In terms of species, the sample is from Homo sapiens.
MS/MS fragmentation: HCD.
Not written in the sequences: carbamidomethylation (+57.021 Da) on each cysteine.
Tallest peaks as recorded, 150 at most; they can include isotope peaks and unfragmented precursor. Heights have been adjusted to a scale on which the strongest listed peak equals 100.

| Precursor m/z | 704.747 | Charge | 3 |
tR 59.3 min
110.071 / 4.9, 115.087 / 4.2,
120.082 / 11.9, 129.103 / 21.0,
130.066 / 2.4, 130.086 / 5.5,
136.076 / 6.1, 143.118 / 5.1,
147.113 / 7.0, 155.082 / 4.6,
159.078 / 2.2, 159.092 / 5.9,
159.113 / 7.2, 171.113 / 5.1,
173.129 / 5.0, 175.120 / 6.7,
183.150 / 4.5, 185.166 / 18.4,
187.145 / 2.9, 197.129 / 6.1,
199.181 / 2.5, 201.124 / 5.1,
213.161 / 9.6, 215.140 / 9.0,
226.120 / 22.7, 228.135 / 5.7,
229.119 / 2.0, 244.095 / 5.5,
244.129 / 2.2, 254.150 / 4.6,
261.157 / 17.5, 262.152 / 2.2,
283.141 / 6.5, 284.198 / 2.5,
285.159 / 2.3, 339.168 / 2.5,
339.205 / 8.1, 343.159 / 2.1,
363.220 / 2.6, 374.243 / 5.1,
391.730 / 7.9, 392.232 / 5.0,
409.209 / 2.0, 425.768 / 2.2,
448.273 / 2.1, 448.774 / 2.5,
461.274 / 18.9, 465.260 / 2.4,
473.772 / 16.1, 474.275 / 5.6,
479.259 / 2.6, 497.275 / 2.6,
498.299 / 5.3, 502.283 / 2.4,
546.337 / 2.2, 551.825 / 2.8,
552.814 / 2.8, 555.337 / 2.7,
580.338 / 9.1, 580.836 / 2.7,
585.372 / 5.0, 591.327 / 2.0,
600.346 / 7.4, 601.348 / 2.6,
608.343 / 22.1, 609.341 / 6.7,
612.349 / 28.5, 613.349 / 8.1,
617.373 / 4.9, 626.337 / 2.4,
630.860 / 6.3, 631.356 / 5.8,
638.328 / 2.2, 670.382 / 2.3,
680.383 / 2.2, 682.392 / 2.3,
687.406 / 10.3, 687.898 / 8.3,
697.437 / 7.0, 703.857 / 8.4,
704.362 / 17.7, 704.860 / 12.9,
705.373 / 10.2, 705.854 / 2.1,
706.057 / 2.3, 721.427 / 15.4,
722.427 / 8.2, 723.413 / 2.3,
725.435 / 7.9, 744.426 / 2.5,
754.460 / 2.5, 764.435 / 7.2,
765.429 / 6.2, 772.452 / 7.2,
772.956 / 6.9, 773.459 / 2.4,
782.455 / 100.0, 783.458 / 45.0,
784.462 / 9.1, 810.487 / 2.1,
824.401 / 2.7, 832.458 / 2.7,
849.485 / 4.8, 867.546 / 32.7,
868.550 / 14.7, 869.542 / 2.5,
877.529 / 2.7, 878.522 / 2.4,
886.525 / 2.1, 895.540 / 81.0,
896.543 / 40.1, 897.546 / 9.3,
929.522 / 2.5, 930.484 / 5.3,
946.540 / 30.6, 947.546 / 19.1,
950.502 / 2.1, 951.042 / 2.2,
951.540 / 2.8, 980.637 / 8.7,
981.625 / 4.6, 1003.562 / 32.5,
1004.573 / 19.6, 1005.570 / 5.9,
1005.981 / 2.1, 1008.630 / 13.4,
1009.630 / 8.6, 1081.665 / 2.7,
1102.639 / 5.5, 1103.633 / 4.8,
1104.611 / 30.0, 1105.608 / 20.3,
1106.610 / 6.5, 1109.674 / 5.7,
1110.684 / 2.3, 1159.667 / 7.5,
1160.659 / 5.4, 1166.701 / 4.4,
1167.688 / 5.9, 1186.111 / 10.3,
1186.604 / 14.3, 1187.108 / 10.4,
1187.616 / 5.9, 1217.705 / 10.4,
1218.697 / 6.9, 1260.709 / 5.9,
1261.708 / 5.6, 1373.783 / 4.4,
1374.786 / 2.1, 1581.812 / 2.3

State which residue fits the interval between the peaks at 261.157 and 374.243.
Gap 113.086: leucine or isoleucine (L/I), residue mass 113.084.

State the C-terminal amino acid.
Residue: lysine (K).

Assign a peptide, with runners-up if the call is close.
RIVENLGILTGPQLFSLNK, probability 99%

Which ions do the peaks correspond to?
- 782.455: b7
- 895.540: b8
- 783.458: b7 13C
- 896.543: b8 13C
- 867.546: a8
- 1003.562: y9
- 946.540: y8
- 1104.611: y10
- 612.349: b5
- 226.120: int. PQ
- 608.343: y5
- 129.103: y1-H2O
- 1105.608: y10 13C
- 1004.573: y9 13C
- 947.546: y8 13C
- 461.274: y4
- 185.166: int. IV-CO
- 261.157: y2
- 473.772: y8^2+
- 721.427: y6
- 868.550: a8 13C
- 1008.630: b9
- 120.082: immonium F
- 1217.705: y11
- 687.406: b13-H2O^2+
- 213.161: int. IV
- 897.546: b8 13C2
- 784.462: b7 13C2
- 215.140: int. LT
- 1009.630: b9 13C
- 687.898: b13-NH3^2+
- 722.427: y6 13C
- 613.349: b5 13C
- 339.205: int. PQL
- 725.435: b6
- 391.730: b7^2+
- 600.346: y11-H2O^2+
- 697.437: a6
- 147.113: y1
- 283.141: int. GPQ
- 1106.610: y10 13C2
- 197.129: int. LT-H2O
- 1005.570: y9 13C2
- 228.135: int. NL
- 1109.674: b10
- 474.275: y8^2+ 13C
- 244.095: int. EN
- 130.086: y1-NH3
- 171.113: int. LG
- 143.118: int. LG-CO
- 201.124: int. SL
- 374.243: y3
- 392.232: b7^2+ 13C
- 173.129: int. SL-CO
- 849.485: y7
- 155.082: int. GP
- 1373.783: b13-H2O
- 1166.701: b11
- 187.145: int. LT-CO
- 552.814: y10^2+
- 877.529: b8-H2O
- 555.337: b10^2+
- 832.458: y7-NH3
- 363.220: b6^2+
- 929.522: y8-NH3
- 284.198: int. LGI
- 754.460: a7
- 465.260: y8-NH3^2+
- 502.283: y9^2+
- 285.159: int. NLG
- 1110.684: b10 13C
- 244.129: y2-NH3
- 546.337: b10-H2O^2+
- 159.078: int. TG
- 1374.786: b13-H2O 13C
- 448.273: b8^2+
- 229.119: int. VE

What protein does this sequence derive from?
Epidermal growth factor receptor kinase substrate 8-like protein 2 (EPS8L2, Q9H6S3), residues 645 to 663.

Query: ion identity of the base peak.
The ion b7 gives the peak at m/z 782.455; it corresponds to the first 7 residues (RIVENLG), charge 1+.

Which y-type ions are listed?
y1, y2, y3, y4, y5, y6, y7, y8, y9, y10 and y11.